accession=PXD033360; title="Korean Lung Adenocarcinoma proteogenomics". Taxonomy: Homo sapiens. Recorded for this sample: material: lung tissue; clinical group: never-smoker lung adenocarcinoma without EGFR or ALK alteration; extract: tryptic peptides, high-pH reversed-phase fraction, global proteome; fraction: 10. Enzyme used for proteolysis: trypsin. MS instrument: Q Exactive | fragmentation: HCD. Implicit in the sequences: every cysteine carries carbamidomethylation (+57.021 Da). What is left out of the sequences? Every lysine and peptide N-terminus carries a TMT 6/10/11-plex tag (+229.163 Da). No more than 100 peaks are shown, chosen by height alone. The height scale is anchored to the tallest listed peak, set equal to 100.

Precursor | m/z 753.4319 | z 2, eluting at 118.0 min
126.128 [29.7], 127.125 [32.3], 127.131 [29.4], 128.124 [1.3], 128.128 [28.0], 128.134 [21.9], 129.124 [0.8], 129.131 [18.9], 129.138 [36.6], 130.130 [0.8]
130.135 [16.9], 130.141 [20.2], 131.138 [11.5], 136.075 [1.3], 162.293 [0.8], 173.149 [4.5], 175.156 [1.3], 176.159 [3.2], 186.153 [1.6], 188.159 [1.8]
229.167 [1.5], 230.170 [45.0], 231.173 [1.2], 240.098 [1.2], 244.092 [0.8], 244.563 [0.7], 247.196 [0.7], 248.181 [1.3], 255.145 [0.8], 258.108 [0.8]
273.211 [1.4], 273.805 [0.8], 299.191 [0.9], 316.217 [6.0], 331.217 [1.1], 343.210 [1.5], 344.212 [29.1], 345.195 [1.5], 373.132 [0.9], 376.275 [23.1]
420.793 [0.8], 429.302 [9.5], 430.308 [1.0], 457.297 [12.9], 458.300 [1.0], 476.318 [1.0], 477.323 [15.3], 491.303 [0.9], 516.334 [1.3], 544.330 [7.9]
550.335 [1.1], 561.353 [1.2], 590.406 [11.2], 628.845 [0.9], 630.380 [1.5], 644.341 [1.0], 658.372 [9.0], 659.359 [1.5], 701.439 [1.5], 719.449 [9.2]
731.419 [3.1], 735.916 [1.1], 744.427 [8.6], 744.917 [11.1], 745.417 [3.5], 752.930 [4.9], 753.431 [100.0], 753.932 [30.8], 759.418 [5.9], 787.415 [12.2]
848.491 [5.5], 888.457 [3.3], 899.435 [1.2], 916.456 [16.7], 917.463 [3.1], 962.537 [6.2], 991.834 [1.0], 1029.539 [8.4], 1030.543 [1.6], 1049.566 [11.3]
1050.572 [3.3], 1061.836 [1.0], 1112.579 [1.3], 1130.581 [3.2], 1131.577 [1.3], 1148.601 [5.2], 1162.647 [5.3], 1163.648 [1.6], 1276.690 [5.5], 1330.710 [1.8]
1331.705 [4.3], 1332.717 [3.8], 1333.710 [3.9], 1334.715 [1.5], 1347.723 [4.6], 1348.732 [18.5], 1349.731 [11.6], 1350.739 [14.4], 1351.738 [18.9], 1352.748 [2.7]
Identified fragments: reporter ion (126.128), reporter ion (127.125), reporter ion (127.131), reporter ion (128.124), reporter ion (128.128), reporter ion (128.134), reporter ion (129.131), reporter ion (129.138), reporter ion (130.130), reporter ion (130.135), reporter ion (130.141), reporter ion (131.138), tag ion (230.170), tag ion isotope (231.173), int. NE (244.092), a1 (316.217), b1 (344.212), int. NEE (373.132), y1 (376.275), a2 (429.302), a2 isotope (430.308), b2 (457.297), b2 isotope (458.300), y2 (477.323), a3 (516.334), b3 (544.330), y3 (590.406), a4 (630.380), b4 (658.372), y4-18 (701.439), y4 (719.449), prec-18^2 (744.427), prec-17^2 (744.917), prec-17^2 isotope (745.417), prec^2 (753.431), prec^2 isotope (753.932), a5 (759.418), b5 (787.415), y5 (848.491), a6 (888.457), b6-17 (899.435), b6 (916.456), b6 isotope (917.463), y6 (962.537), b7 (1029.539), b7 isotope (1030.543), y7 (1049.566), y7 isotope (1050.572), b8-18 (1112.579), b8 (1130.581), b8 isotope (1131.577), y8 (1162.647), y8 isotope (1163.648)
Candidates, best first:
#1 NLSNEELTK, near certain
Modified residues: only the fixed ones
Formula: C59[13C]8H114N14[15N]2O22
Monoisotopic mass: 1504.8503 Da
Precursor mass error: -0.7 ppm
Explained intensity: 82%
Backbone bonds with an ion: 8 of 8
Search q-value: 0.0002
From protein: F-BAR domain only protein 2 (FCHO2, Q0JRZ9)
Location: 401-409
Species: Homo sapiens
Order taken from the database: none